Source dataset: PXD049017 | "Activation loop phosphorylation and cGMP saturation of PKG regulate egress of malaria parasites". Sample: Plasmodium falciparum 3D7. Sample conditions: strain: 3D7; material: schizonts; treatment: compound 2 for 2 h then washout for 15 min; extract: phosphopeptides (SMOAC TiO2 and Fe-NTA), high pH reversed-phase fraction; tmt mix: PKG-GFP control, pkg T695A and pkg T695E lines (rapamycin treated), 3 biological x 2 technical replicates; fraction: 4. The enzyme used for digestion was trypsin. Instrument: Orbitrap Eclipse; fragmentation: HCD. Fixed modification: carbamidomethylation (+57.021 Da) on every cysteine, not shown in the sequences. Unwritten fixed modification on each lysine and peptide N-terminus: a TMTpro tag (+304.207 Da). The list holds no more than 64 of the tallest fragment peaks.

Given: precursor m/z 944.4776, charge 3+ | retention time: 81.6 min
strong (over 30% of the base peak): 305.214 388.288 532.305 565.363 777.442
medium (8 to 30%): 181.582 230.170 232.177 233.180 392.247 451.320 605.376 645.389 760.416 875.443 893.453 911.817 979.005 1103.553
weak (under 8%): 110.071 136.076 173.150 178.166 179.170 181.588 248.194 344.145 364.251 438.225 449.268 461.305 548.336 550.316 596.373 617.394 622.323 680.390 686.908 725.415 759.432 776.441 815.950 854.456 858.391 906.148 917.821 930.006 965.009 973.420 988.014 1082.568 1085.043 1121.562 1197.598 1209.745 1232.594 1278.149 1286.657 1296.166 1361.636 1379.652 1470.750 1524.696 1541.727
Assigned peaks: 451.320 y1, 565.363 y2, 680.390 y3, 777.442 y4, 1209.745 y5, 605.376 y5++, 686.908 y6++, 815.950 y8++, 930.006 y10++, 392.247 b1, 449.268 b2, 858.391 b5, 973.420 b6, 548.336 y2-NH3, 759.432 y4-H2O, 596.373 y5-H2O++, 532.305 b3-H3PO4, 645.389 b4-H3PO4, 760.416 b5-H3PO4, 875.443 b6-H3PO4, 1103.553 b8-H3PO4, 1232.594 b9-H3PO4, 1361.636 b10-H3PO4, 1524.696 b11-H3PO4, 979.005 b12-H3PO4++, 1085.043 b14-H3PO4++, 364.251 a1, 911.817 prec-H3PO4+++, 344.145 LDD internal, 725.415 EYK internal, 854.456 EEYK internal, 136.076 Y immonium, 305.214 whole tag
Possible sequences:
#1 SGT(ph)LDDIDEEYKPDNK	0.99
Modified residues: phosphorylation on T3
Error: +0.5 ppm
Explained intensity: 68%
Bond coverage: 11 of 15
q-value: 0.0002
Protein's organism: Plasmodium falciparum